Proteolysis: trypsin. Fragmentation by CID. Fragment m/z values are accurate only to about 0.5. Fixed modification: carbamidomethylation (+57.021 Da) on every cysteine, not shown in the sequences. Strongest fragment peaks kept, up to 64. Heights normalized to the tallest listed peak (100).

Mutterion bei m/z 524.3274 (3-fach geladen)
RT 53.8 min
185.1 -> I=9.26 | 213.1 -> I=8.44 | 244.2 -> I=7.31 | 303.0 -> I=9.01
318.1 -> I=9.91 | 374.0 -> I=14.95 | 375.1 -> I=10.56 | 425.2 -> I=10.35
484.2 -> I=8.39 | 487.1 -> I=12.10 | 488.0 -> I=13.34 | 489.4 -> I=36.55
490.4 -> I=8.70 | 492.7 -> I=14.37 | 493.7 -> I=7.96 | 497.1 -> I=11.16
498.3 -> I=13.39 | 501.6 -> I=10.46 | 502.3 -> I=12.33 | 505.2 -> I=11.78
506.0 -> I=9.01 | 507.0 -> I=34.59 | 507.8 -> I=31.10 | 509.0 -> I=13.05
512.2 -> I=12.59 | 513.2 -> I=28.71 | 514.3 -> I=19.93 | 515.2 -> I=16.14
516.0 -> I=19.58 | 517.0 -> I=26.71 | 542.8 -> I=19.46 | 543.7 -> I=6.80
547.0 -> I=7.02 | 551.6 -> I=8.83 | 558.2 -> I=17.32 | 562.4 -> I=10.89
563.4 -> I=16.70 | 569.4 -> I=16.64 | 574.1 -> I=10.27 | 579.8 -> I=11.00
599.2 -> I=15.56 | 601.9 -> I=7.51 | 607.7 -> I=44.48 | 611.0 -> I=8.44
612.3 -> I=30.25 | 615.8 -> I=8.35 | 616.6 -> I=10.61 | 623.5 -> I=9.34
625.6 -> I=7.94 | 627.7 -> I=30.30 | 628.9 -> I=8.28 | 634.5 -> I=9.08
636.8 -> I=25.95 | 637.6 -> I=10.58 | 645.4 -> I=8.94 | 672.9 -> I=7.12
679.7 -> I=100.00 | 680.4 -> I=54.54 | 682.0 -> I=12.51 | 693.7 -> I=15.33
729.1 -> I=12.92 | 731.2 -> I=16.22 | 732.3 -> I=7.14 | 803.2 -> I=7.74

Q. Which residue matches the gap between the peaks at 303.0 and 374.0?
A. It works out to 71.0, which fits alanine (A) (residue mass 71.0).

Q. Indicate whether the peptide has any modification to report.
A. Nope.

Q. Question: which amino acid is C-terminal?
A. R, that is, arginine.

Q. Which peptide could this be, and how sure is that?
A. IVISKPLYVALAQR (99%)

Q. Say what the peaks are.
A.
679.7,y12++
507.0,b9++ or y9-H2O++
516.0,y9++
542.8,b10++
558.2,y5
374.0,y3
579.8,y10++
623.5,y11++
303.0,y2
213.1,b2
244.2,y4++

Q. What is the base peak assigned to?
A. The peak at m/z 679.7 comes from y12++, that is, the last 12 residues (ISKPLYVALAQR), charge 2+.